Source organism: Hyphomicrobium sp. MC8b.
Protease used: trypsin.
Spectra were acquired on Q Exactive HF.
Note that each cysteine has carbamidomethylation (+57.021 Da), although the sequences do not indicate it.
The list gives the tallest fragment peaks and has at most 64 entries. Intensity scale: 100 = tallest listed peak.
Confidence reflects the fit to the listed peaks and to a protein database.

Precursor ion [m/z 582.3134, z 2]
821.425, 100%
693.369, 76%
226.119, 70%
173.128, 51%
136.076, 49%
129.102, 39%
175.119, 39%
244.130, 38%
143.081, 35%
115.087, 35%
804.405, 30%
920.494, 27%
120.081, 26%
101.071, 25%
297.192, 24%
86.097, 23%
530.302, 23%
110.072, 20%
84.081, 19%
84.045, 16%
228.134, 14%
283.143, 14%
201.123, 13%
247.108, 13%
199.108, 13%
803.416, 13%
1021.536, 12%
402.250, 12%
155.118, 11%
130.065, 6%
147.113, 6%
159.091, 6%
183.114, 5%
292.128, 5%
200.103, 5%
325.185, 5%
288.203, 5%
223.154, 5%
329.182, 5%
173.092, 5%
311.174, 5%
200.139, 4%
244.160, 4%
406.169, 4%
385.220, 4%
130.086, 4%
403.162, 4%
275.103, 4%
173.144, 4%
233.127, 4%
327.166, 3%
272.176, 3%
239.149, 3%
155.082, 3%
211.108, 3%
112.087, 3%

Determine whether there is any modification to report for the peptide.
Nope.

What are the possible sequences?
AATVQYQNIR (confidence 0.99)

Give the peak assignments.
immonium Q-NH3 at 84.045, immonium L/I at 86.097, immonium Q at 101.071, immonium R-NH3 at 112.087, a2 at 115.087, immonium Y at 136.076, b2 at 143.081, internal AT-H2O at 155.082, internal AT at 173.092, internal TV-CO at 173.128, y1 at 175.119, internal TV-H2O at 183.114, internal VQ-CO at 200.139, internal TV at 201.123, b3-H2O at 226.119, internal VQ at 228.134, b3 at 244.130, y2 at 288.203, internal QY at 292.128, b4-H2O at 325.185, internal TVQ at 329.182, y3-NH3 at 385.220, y3 at 402.250, internal YQN at 406.169, y4 at 530.302, y5 at 693.369, y6-NH3 at 804.405, y6 at 821.425, y7 at 920.494, y8 at 1021.536

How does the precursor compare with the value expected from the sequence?
From the calculated m/z, 582.3120, an error of +2.4 ppm follows.

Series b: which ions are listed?
b2 and b3.